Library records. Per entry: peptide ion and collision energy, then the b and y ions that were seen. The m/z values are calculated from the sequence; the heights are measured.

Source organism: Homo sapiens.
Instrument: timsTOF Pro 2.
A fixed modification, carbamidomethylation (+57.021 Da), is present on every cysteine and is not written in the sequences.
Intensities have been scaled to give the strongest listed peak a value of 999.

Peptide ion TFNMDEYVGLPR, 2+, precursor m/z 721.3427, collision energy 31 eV
* (249.123 | 518) b2+
* (272.172 | 364) y2+
* (363.166 | 425) b3+
* (385.256 | 357) y3+
* (442.277 | 999) y4+
* (541.346 | 418) y5+
* (609.234 | 460) b5+
* (704.409 | 492) y6+
* (738.276 | 432) b6+
* (833.452 | 503) y7+
* (901.340 | 385) b7+
* (948.479 | 364) y8+
* (1000.408 | 303) b8+
* (1057.430 | 464) b9+
* (1079.519 | 496) y9+
* (1170.514 | 314) b10+
* (1193.562 | 392) y10+

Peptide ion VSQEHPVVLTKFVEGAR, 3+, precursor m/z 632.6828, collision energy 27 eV
* (303.178 | 640) y3+
* (432.220 | 476) y4+
* (454.253 | 755) y8++
* (510.795 | 999) y9++
* (531.289 | 527) y5+
* (581.268 | 379) b5+
* (658.390 | 717) y12++
* (678.357 | 544) y6+
* (726.920 | 519) y13++
* (777.389 | 341) b7+
* (806.452 | 371) y7+
* (876.457 | 683) b8+
* (907.500 | 468) y8+
* (1020.584 | 619) y9+
* (1090.589 | 510) b10+

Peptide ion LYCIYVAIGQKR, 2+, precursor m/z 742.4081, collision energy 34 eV
* (303.214 | 728) y2+
* (437.185 | 794) b3+
* (601.378 | 893) y5+
* (672.415 | 496) y6+
* (771.484 | 331) y7+
* (934.547 | 748) y8+
* (1047.631 | 999) y9+

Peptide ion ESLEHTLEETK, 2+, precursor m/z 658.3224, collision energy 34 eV
* (248.160 | 999) y2+
* (330.166 | 130) b3+
* (459.209 | 554) b4+
* (506.246 | 212) y4+
* (596.267 | 862) b5+
* (619.330 | 841) y5+
* (697.315 | 287) b6+
* (720.377 | 376) y6+
* (810.399 | 513) b7+
* (857.436 | 349) y7+
* (939.442 | 513) b8+
* (986.479 | 370) y8+
* (1068.484 | 404) b9+
* (1099.563 | 315) y9+
* (1169.532 | 465) b10+